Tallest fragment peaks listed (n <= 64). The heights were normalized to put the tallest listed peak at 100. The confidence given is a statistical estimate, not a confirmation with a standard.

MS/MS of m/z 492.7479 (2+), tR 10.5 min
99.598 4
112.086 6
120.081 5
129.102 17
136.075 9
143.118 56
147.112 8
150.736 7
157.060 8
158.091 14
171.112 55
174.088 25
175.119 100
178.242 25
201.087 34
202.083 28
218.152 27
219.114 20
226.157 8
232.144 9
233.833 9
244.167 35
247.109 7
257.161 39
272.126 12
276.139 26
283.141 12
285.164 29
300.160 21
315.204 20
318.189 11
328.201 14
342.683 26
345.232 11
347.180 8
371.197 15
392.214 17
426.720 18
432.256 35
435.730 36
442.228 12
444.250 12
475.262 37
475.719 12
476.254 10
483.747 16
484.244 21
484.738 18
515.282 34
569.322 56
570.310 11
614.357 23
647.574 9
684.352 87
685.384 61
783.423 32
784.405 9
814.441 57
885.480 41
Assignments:
175.119	y1
232.144	y2
345.232	y3
432.256	y4
569.322	y5
285.164	y5 2+
684.352	y6
342.683	y6 2+
783.423	y7
392.214	y7 2+
435.730	y8 2+
202.083	b2
158.091	y1-NH3
328.201	y3-NH3
426.720	y8-H2O 2+
283.141	b3-H2O
174.088	a2
483.747	precursor-H2O 2+
484.244	precursor-NH3 2+
Proposed peptides:
* NSVDHSIGR | 0.99
Mods: none | Calculated monoisotopic mass: 983.4785 Da | Mass error: +2.8 ppm | Measured neutral mass: 983.481 Da | Termini: one end was not made by the enzyme | Stretches of unproven order: none

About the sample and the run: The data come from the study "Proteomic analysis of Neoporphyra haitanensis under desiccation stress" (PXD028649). The sample was obtained from Pyropia haitanensis. Conditions of this sample: material: thalli; treatment: hydrated (control). Proteins were cut into peptides with trypsin. Acquisition details: instrument Orbitrap Fusion Lumos, fragmentation HCD.